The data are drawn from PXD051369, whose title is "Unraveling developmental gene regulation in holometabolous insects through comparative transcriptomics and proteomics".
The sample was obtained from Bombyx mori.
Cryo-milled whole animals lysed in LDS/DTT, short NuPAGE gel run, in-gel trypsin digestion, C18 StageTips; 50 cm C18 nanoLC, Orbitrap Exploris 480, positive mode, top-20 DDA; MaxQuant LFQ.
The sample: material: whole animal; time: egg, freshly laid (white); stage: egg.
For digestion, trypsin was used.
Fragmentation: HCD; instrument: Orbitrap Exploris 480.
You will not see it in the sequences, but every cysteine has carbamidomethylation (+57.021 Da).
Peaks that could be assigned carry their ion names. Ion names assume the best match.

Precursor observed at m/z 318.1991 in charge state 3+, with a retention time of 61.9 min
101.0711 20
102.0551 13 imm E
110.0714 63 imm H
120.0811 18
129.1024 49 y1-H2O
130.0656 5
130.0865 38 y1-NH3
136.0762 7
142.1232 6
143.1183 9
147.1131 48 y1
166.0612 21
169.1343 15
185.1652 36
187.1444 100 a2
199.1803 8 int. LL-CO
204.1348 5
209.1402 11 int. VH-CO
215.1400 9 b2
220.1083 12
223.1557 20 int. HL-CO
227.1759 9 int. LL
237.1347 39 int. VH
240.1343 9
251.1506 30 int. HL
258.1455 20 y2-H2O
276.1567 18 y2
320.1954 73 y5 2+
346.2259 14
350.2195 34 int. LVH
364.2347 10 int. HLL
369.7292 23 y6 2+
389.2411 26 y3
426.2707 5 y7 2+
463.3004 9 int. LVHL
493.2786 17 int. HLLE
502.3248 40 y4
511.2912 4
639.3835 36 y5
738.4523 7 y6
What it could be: {"TLVHLLEK": 0.99}
Precursor mass error: +0.2 ppm | Bonds covered: 7 of 7 | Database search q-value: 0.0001 | Source protein: ATPase V1 complex subunit H C-terminal domain-containing protein (733031, A0A8R2M4V1) | Residues: 449-456 | Precursor neutral mass: 951.575 Da | Stretches of unproven order: none